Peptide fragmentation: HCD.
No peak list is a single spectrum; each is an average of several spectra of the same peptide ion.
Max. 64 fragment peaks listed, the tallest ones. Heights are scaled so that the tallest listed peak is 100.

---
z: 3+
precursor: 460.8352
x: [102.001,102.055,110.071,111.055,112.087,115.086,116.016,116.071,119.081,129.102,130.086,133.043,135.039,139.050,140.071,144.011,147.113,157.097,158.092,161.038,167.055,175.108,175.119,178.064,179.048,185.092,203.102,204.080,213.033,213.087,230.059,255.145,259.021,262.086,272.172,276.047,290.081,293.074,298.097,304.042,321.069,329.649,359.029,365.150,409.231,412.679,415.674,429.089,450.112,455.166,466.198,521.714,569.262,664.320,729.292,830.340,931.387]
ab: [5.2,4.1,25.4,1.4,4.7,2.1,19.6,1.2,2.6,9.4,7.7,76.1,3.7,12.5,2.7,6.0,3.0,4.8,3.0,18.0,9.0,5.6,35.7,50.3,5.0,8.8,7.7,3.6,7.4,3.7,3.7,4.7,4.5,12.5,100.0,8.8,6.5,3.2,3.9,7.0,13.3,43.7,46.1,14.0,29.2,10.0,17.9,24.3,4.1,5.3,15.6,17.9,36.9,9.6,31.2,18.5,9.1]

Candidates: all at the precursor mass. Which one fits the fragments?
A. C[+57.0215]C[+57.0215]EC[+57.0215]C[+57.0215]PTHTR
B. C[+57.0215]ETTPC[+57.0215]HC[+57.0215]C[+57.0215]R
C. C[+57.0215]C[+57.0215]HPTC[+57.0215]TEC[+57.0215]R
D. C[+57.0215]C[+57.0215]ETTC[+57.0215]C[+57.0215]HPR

Answer: D
Matched b and y ions: 5 for A, 2 for B, 2 for C and 12 for D.

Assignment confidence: 99%
Fragment assignments:
y2	272.172
a1	133.043
y4	569.262
y1	175.119
y5	729.292
y3	409.231
imm(H)	110.071
y6	830.340
y8-18^2+	521.714
y6^2+	415.674
y7^2+	466.198
y5^2+	365.150
b2	321.069
internal TC[+57.0215]	262.086
y7	931.387
internal TT-18	185.092
internal TT	203.102
internal C[+57.0215]E	290.081
internal TT-28	175.108
y2-17	255.145
imm(R-17)	112.087
b3	450.112
imm(E)	102.055
internal C[+57.0215]H	298.097
a2	293.074
y1-17	158.092